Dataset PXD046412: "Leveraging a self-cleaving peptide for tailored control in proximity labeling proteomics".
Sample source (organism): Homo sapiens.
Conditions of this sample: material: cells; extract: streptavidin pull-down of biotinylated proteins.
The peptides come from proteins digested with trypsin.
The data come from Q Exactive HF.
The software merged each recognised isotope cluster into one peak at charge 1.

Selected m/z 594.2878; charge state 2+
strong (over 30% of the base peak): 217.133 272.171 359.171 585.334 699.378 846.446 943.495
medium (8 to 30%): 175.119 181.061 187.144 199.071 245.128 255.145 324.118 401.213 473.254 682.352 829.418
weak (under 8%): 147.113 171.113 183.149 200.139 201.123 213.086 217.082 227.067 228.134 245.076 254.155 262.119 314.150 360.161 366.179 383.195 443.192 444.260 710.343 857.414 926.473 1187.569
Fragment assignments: 175.119 (y1); 272.171 (y2); 401.213 (y3); 585.334 (y5); 699.378 (y6); 846.446 (y7); 943.495 (y8); 245.076 (b2); 255.145 (y2-17); 682.352 (y6-17); 829.418 (y7-17); 926.473 (y8-17); 227.067 (b2-18); 324.118 (b3-18); 217.082 (a2); 1187.569 (parent); 200.139 (internal NI-28); 213.086 (internal DP); 217.133 (internal PF-28); 228.134 (internal NI); 245.128 (internal PF); 262.119 (internal FN); 359.171 (internal PFN)
Candidate sequences:
1) EDPFNIAEPR, 0.99
Mods: none
Molecular formula: C52H78N14O18
Bond coverage: 7 of 9
Order taken from the database: E1-D2, I6-A7